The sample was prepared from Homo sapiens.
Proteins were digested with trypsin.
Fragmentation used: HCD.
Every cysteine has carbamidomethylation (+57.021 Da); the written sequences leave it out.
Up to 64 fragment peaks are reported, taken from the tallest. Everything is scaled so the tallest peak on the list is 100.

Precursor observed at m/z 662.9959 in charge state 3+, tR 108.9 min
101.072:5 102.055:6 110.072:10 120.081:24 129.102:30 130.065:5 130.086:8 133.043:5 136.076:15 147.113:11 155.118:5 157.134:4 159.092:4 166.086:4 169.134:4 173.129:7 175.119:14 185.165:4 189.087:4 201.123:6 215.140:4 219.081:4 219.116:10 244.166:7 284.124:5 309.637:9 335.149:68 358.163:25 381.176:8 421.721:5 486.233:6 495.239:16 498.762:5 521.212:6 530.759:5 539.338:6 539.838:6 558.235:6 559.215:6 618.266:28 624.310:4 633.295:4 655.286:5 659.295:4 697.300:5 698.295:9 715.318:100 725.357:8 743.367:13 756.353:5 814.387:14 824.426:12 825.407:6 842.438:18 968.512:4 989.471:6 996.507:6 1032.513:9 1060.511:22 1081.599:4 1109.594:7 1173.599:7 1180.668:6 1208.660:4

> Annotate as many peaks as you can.
175.119 = y1+ +R, 335.149 = y2+ +C, 521.212 = y4+ +AD, 618.266 = y5+ +P, 309.637 = y5++, 715.318 = y6+ +P, 358.163 = y6++, 814.387 = y7+ +V, 743.367 = b6+, 842.438 = b7+ +V, 421.721 = b7++, 989.471 = b8+ +M(ox), 495.239 = b8++, 1060.511 = b9+ +A, 530.759 = b9++, 1173.599 = b10+ +L, 698.295 = y6-NH3+, 725.357 = b6-H2O+, 824.426 = b7-H2O+, 825.407 = b7-NH3+, 486.233 = b8-H2O++, 996.507 = b9-CH4SO+, 1109.594 = b10-CH4SO+, 1208.660 = b11-CH4SO+, 102.055 = a1+, 1032.513 = a9+, 219.081 = M(ox)A internal, 284.124 = PAD internal, 381.176 = PPAD internal, 133.043 = imm. C(cam)

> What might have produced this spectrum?
ENIRTEVM(ox)ALVPPADCR (99%)